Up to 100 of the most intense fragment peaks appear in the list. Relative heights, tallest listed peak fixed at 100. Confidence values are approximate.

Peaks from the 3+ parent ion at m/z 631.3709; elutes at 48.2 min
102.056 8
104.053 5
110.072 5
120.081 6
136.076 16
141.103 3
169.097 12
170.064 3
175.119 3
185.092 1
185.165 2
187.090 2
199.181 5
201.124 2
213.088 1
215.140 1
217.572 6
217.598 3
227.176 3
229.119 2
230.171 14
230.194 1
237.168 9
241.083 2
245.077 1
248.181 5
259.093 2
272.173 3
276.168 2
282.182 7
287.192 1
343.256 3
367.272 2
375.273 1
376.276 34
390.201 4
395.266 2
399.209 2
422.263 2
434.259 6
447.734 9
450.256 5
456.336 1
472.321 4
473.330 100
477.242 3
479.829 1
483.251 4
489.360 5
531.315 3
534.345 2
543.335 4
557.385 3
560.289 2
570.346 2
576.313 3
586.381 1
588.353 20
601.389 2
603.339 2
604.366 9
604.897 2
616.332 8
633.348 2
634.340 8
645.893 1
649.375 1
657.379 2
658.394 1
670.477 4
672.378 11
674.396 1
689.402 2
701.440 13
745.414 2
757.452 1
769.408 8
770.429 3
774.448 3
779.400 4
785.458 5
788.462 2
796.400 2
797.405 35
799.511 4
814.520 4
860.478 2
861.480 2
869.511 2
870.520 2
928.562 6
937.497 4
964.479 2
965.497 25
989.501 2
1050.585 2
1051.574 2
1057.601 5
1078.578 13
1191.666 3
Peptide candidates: {"[+229.1629]-GYPSYPALIIDPK[+229.1629]": "99%"}
Calculated monoisotopic mass: 1891.0861 Da | Explained intensity: 64% | Bond coverage: 10 of 12 | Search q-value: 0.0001 | Precursor neutral mass: 1891.091 Da
Matched peaks:
y2	473.330
b5	797.405
y1	376.276
b7	965.497
y3	588.353
imm. Y	136.076
intact tag	230.171
b8	1078.578
y4	701.440
internal PA	169.097
y2++	237.168
b4	634.340
a5	769.408
b4-H2O	616.332
internal PAL	282.182
b2	450.256
internal LI-CO	199.181
b5-H2O	779.400
y5	814.520
a7	937.497
internal PA-CO	141.103
internal LI	227.176
b9	1191.666
a8	1050.585
internal ID-CO	201.124
y3-H2O	570.346
a2	422.263
internal ID	229.119
internal PALI	395.266
b1	287.192
internal DP	213.088
internal PS	185.092

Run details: The sample is from Rattus norvegicus. The sample: material: adenohypophysis; multiplexed conditions: negative control and GnRH (gonadorelin) treated. Proteolytic enzyme: trypsin. Fragment spectra were generated by HCD and measured on Q Exactive HF.